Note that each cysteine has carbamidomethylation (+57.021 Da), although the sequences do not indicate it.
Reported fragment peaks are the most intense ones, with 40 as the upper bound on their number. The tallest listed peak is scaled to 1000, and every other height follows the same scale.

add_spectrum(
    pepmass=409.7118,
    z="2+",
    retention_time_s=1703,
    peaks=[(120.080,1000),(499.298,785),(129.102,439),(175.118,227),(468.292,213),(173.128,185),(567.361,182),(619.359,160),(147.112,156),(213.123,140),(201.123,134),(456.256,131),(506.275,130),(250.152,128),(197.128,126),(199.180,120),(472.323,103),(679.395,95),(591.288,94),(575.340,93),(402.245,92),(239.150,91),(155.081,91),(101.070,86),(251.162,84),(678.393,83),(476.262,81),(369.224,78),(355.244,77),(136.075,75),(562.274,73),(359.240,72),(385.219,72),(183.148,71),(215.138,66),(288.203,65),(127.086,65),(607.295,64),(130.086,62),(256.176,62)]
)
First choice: DGFPNIR - 0.95
Molecular formula: C36H55N11O11 | Precursor error: +1.0 ppm | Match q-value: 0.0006 | Observed mass: 817.409 Da
Fragment assignments: {"175.118": "y1 +R", "288.203": "y2 +I", "402.245": "y3 +N", "499.298": "y4 +P", "250.152": "y4^2+", "385.219": "y3-NH3", "120.080": "Imm-F"}

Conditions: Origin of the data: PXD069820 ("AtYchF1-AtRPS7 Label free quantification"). Sampled organism(s): Arabidopsis thaliana. Conditions of this sample: material: whole seedlings; time: 11 days old. The enzyme used for digestion was trypsin. MS instrument: Orbitrap Fusion Lumos | fragmentation: HCD.